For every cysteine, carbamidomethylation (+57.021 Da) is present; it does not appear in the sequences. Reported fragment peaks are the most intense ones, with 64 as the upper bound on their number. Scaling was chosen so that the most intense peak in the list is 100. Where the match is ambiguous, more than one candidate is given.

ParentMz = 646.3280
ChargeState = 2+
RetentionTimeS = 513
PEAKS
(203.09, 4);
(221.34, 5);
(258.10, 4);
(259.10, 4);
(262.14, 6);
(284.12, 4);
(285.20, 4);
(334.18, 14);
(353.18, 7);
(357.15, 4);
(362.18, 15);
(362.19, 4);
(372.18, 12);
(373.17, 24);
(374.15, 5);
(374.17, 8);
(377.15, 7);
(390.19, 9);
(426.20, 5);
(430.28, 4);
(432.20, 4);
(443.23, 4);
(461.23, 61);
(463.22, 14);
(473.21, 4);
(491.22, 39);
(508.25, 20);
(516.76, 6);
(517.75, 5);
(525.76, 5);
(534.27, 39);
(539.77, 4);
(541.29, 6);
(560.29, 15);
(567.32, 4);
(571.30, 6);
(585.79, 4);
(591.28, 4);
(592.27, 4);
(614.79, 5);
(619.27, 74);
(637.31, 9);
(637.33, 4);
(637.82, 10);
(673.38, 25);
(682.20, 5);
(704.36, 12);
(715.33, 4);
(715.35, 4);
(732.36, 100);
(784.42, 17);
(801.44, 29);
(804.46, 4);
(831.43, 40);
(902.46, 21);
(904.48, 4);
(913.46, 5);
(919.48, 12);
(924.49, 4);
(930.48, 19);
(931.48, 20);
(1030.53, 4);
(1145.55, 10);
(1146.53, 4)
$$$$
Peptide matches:
- [Glu->pyro-Glu]-ELHEQLVAQDK: 0.75
Observed mass: 1290.641 Da
Interpreted peaks: y2 (262.14) | a3 (334.18) | b3 (362.18) | y3-H2O (372.18) | y3-NH3 (373.17) | y3 (390.19) | y4 (461.23) | a4 (463.22) | b4-H2O (473.21) | b4 (491.22) | internal LHEQ (508.25) | y9-NH3^2 (525.76) | y9^2 (534.27) | y5 (560.29) | a5 (591.28) | b5 (619.27) | precursor-H2O^2 (637.33) | precursor-NH3^2 (637.82) | y6 (673.38) | a6 (704.36) | b6-NH3 (715.33) | b6 (732.36) | y7-NH3 (784.42) | y7 (801.44) | b7 (831.43) | b8 (902.46) | y8-NH3 (913.46) | y8 (930.48) | b9 (1030.53) | b10 (1145.55)

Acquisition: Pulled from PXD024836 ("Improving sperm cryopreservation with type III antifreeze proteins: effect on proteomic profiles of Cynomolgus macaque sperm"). Experimental condition: organism: Macaca fascicularis; material: sperm. The peptides come from proteins digested with trypsin. Instrument: timsTOF Pro.